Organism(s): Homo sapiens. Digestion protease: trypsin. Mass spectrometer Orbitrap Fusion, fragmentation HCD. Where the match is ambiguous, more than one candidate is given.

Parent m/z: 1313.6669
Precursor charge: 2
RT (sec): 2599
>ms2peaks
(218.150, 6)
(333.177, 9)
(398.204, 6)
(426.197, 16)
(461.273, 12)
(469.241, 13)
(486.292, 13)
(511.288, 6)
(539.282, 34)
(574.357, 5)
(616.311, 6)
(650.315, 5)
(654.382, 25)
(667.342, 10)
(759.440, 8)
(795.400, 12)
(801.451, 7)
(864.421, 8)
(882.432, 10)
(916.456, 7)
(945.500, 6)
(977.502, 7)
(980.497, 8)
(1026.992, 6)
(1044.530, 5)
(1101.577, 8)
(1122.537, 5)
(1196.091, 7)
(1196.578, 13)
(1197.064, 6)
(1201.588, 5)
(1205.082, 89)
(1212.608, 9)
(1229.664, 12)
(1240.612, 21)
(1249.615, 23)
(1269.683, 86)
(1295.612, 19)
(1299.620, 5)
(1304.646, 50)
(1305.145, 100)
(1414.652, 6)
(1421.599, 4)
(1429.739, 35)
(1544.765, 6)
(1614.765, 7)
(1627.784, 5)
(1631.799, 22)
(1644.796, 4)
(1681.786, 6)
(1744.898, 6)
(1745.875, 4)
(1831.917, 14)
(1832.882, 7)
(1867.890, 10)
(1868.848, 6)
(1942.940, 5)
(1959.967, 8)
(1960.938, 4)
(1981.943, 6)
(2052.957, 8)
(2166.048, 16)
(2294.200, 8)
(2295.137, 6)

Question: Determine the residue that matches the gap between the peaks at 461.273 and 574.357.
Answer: Measured gap 113.084 versus residue mass 113.084: a match to leucine or isoleucine (L/I).

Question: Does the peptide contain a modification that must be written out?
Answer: Yes, as follows: cyclisation to pyroglutamate on the N-terminus.

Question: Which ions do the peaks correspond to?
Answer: 218.150 (y_2) | 333.177 (y_3) | 398.204 (a_4) | 426.197 (b_4) | 461.273 (y_4) | 511.288 (a_5) | 539.282 (b_5) | 574.357 (y_5) | 650.315 (b_6-NH3) | 667.342 (b_6) | 759.440 (y_7) | 795.400 (b_7) | 864.421 (b_8-H2O) | 882.432 (b_8) | 916.456 (y_17++) | 945.500 (y_9) | 977.502 (b_9-H2O) | 980.497 (y_18++) | 1026.992 (b_19++) | 1044.530 (y_19++) | 1196.091 (b_22-H2O++) | 1196.578 (b_22-NH3++) | 1201.588 (y_22++) | 1205.082 (b_22++) | 1229.664 (y_11) | 1240.612 (b_23++) | 1249.615 (y_23-NH3++) | 1304.646 (prec-H2O++) | 1305.145 (prec-NH3++) | 1429.739 (y_13) | 1544.765 (y_14) | 1614.765 (y_15-NH3) | 1631.799 (y_15) | 1744.898 (y_16) | 1831.917 (y_17) | 1867.890 (b_17) | 1942.940 (y_18-NH3) | 1959.967 (y_18) | 1981.943 (b_18) | 2052.957 (b_19) | 2166.048 (b_20)

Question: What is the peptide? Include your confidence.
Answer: [Gln->pyro-Glu]-QISNLQQSISDAEQRGENALKDAK, firm